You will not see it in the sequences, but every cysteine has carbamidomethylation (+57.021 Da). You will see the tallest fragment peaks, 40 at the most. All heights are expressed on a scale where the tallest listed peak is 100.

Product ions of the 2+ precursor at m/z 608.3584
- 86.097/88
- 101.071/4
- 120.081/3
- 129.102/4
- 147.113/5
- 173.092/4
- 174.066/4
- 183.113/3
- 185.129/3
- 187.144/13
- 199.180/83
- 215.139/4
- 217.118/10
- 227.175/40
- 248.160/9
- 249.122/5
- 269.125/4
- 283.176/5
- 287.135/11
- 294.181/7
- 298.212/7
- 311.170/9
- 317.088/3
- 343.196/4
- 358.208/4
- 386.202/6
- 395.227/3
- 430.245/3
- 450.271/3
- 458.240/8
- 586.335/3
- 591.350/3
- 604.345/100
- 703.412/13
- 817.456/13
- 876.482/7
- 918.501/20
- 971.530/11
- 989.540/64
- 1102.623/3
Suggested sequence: IIATNVPGGVFK (prob. 99%)
Calculated mass: 1214.7023 Da | Precursor mass error: -0.1 ppm | Share of listed intensity explained: 85% | Cleavages seen: 9 of 11 | Observed mass: 1214.702 Da | Order not fixed by the main ion series: P7-G8, G9-V10
Explained peaks: 86.097 (L/I immonium); 120.081 (F immonium); 129.102 (y1-H2O); 147.113 (y1); 173.092 (int AT); 185.129 (int IA); 199.180 (a2); 227.175 (b2); 269.125 (int ATN-H2O); 287.135 (int ATN); 294.181 (y2); 298.212 (b3); 311.170 (int NVP); 386.202 (int ATNV); 450.271 (y4); 458.240 (int PGGVF); 604.345 (y6); 703.412 (y7); 817.456 (y8); 918.501 (y9); 971.530 (y10-H2O); 989.540 (y10); 1102.623 (y11)

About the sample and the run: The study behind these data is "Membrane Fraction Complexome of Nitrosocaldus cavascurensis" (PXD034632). The sample derives from Candidatus Nitrosocaldus cavascurensis. Recorded for this sample: material: cell membrane fraction; medium: freshwater medium with 1 mM ammonium chloride and 1 mM pyruvate; setting: bioreactor batch culture at 68 °C, pH 7.0; extract: n-dodecyl-beta-D-maltoside solubilized membrane proteins, blue-native PAGE gel bands. The enzyme used for digestion was trypsin. The instrument used was Q Exactive HF. Processing: isotope clusters collapsed and converted to charge 1; other peaks left as measured.